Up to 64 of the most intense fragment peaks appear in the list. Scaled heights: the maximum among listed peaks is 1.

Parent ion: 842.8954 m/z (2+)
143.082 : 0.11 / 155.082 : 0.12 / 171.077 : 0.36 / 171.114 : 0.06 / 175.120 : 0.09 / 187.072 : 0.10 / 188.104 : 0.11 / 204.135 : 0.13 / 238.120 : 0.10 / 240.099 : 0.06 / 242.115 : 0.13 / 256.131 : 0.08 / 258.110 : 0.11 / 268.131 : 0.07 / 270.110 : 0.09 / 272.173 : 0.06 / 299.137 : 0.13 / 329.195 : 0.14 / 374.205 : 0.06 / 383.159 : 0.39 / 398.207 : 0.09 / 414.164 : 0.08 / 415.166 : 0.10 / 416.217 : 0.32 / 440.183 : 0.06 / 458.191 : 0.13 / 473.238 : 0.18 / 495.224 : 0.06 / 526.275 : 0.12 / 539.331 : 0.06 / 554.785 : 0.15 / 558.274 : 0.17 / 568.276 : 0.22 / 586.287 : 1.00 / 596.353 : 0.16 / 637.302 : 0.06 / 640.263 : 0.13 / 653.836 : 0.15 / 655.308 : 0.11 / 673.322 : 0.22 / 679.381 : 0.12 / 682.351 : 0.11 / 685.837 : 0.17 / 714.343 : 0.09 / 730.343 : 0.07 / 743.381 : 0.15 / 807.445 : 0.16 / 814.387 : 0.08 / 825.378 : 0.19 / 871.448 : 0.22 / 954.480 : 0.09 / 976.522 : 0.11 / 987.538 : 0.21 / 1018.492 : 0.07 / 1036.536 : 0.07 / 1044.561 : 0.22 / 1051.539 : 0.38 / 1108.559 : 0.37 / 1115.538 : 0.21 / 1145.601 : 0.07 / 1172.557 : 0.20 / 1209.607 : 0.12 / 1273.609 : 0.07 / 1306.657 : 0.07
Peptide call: GEAGPTGPM[+15.9949]GAM[+15.9949]GPLGPR
Match confidence: 99%
Mods: oxidation on M9 and oxidation on M12
Elemental formula: C69H113N21O24S2
Calculated monoisotopic mass: 1683.7709 Da
Explained intensity: 39%
Bonds covered: 14 of 17
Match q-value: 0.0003
Taxon: Homo sapiens
Neutral mass: 1683.776 Da
Order not shown by the fragments: G10-M12, P14-L15
Identified fragments: 175.120: y1, 187.072: b2, 238.120: int GPT-H2O, 240.099: b3-H2O, 256.131: int GPT, 258.110: b3, 272.173: y2, 329.195: y3, 495.224: b6-H2O, 526.275: y11-CH4SO++, 539.331: y5, 558.274: y11++, 596.353: y6, 637.302: y13++, 653.836: y14-CH4SO++, 685.837: y14++, 714.343: y15++, 807.445: y9-CH4SO, 814.387: y17++, 871.448: y9, 954.480: y10-CH4SO, 1018.492: y10, 1051.539: y11-CH4SO, 1108.559: y12-CH4SO, 1115.538: y11, 1172.557: y12, 1209.607: y13-CH4SO, 1273.609: y13, 1306.657: y14-CH4SO

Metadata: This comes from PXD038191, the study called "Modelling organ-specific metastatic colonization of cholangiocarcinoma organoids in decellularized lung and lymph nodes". Organism: Homo sapiens. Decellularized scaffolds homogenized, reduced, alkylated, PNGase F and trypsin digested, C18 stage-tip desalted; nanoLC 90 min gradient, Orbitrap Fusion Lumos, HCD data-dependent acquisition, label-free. Proteolysis was carried out with trypsin. Data were collected with HCD fragmentation on Orbitrap Fusion Lumos.